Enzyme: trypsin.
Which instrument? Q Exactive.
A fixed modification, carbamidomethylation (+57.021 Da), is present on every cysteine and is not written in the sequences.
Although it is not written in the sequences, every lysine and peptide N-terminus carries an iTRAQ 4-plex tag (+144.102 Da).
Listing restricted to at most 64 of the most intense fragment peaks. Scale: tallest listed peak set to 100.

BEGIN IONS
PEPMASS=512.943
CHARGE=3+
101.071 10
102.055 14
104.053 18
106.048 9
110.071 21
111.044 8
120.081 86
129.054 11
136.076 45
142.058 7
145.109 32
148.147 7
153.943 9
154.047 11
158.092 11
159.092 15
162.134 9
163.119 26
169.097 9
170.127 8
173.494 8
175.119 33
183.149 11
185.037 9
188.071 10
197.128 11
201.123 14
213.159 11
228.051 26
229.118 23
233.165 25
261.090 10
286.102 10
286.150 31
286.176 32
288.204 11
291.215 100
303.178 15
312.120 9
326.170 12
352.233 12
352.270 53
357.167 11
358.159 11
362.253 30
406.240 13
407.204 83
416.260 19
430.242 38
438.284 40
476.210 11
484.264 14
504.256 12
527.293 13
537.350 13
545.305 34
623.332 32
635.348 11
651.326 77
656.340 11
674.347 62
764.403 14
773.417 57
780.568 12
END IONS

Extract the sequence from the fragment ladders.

Neutral precursor mass: 1535.807 Da, from m/z 512.943 at charge 3+.

Start at 19.018 (water plus a proton) and follow the y series from the C-terminus:
y1 175.119: +156.101 = R
y2 303.178: +128.059 = Q
y3 416.260: +113.082 = L/I
y4 545.305: +129.045 = E
y5 674.347: +129.042 = E
y6 773.417: +99.070 = V
Last y -> MH+ (whole peptide): 763.40 = a gap, not read here

b series (read from the N-terminus; start 1.007, a proton):
b2 407.204: +406.197 = perhaps D + F, or M + M, after taking off the terminal +144.10 (order unknown)
b3 504.256: +97.052 = P
b4 651.326: +147.070 = F
b5 764.403: +113.077 = L/I

Putting the steps together: {406.197}PFLVEELQR. This is not a full sequence. L = Leu or Ile.

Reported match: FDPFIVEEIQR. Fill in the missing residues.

The gap of 406.197 is (itraq4)-FD, calculated 406.197.
Its calculated mass is 1535.811 Da, and the precursor gives 1535.807.

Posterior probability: 99%
Peak labels: y1 175.119 | y2 303.178 | y3 416.260 | y4 545.305 | y5 674.347 | y6 773.417 | y10^2 623.332 | b2 407.204 | b3 504.256 | b4 651.326 | b5 764.403 | y1-NH3 158.092 | y2-NH3 286.150 | y4-H2O 527.293 | y5-H2O 656.340 | internal VE-CO 201.123 | internal IV 213.159 | internal VE 229.118 | internal VEE 358.159 | imm(Q) 101.071 | imm(E) 102.055 | imm(F) 120.081 | whole tag 145.109